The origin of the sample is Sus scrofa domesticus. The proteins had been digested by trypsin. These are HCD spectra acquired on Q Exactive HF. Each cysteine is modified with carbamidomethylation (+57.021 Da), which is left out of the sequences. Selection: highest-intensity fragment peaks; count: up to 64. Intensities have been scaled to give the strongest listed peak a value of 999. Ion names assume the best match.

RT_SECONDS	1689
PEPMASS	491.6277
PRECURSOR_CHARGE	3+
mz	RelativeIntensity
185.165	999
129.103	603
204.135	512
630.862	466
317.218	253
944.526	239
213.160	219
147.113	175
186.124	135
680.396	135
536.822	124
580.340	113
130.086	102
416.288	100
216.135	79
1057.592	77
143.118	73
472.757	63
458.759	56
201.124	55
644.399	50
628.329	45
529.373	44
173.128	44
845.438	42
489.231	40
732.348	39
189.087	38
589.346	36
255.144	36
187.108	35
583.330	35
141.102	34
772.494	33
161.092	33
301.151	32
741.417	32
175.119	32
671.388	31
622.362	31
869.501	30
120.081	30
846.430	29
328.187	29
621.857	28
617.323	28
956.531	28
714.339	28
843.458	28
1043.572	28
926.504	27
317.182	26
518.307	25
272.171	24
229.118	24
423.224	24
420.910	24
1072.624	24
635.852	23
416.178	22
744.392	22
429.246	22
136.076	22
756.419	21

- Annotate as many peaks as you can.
  147.113 -> y(1), 204.135 -> y(2), 317.218 -> y(3), 416.288 -> y(4), 529.373 -> y(5), 644.399 -> y(6), 772.494 -> y(7), 536.822 -> y(10)²⁺, 580.340 -> y(11)²⁺, 630.862 -> y(12)²⁺, 420.910 -> y(12)³⁺, 680.396 -> y(13)²⁺, 213.160 -> b(2), 472.757 -> b(9)²⁺, 1057.592 -> b(10), 129.103 -> y(1)-H2O, 130.086 -> y(1)-NH3, 186.124 -> y(2)-H2O, 187.108 -> y(2)-NH3, 621.857 -> y(12)-H2O²⁺, 671.388 -> y(13)-H2O²⁺, 926.504 -> b(9)-H2O, 185.165 -> a(2), 161.092 -> int. TS-CO, 173.128 -> int. VT-CO, 189.087 -> int. TS, 201.124 -> int. VT, 216.135 -> int. SK, 229.118 -> int. DI, 301.151 -> int. KGD, 317.182 -> int. TSK, 328.187 -> int. DIV, 416.178 -> int. GDKD, 429.246 -> int. KGDK, 622.362 -> y(12)-H2O²⁺ M+1

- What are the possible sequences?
  LVTSKGDKDIVIGK
Confidence: 99%